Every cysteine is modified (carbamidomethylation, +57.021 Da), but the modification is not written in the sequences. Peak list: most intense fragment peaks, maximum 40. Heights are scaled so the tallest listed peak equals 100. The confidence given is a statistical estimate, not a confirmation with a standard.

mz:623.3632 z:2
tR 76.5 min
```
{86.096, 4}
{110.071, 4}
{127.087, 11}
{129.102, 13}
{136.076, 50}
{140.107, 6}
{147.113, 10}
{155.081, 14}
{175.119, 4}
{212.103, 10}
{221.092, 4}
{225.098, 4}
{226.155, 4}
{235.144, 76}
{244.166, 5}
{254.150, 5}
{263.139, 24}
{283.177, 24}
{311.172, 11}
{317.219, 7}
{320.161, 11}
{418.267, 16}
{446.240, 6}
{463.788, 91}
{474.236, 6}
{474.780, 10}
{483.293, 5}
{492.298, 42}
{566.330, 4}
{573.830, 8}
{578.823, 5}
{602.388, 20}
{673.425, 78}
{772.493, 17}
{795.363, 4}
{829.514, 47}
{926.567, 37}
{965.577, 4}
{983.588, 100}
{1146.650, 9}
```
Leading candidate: VYGPGVAK[+56.0262]TGLK
Reliability: 0.90
Other possibilities: nothing close
Matched intensity: 91% | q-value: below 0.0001 | Protein match: Filamin-A (FLNA, P21333) | Location: 774-785 | Taxon: Homo sapiens | Order taken from the database: G10-L11
Assigned peaks:
```
{86.096, 4} Imm-L/I
{110.071, 4} unknown
{127.087, 11} GP-CO internal
{129.102, 13} y1-H2O
{136.076, 50} Imm-Y
{140.107, 6} unknown
{147.113, 10} y1
{155.081, 14} GP internal
{175.119, 4} unknown
{212.103, 10} GPG internal
{221.092, 4} YG internal
{225.098, 4} unknown
{226.155, 4} unknown
{235.144, 76} a2
{244.166, 5} unknown
{254.150, 5} PGV internal
{263.139, 24} b2
{283.177, 24} unknown
{311.172, 11} GPGV internal
{317.219, 7} y3
{320.161, 11} b3
{418.267, 16} y4
{446.240, 6} a5
{463.788, 91} y9^2
{474.236, 6} b5
{474.780, 10} unknown
{483.293, 5} y10-H2O^2
{492.298, 42} y10^2
{566.330, 4} unknown
{573.830, 8} y11^2
{578.823, 5} unknown
{602.388, 20} y5
{673.425, 78} y6
{772.493, 17} y7
{795.363, 4} unknown
{829.514, 47} y8
{926.567, 37} y9
{965.577, 4} y10-H2O
{983.588, 100} y10
{1146.650, 9} y11
```

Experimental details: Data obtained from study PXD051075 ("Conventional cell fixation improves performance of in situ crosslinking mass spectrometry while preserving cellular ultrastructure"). The study covers Escherichia coli and Homo sapiens. Recorded for this sample: strain: A549; material: cells; treatment: 4% formaldehyde fixation; dose: 1 mM labeling reagent; time: 30 min labeling; medium: Ham's F-12K with 10% FBS. Enzyme: trypsin. These are HCD spectra acquired on Orbitrap Eclipse.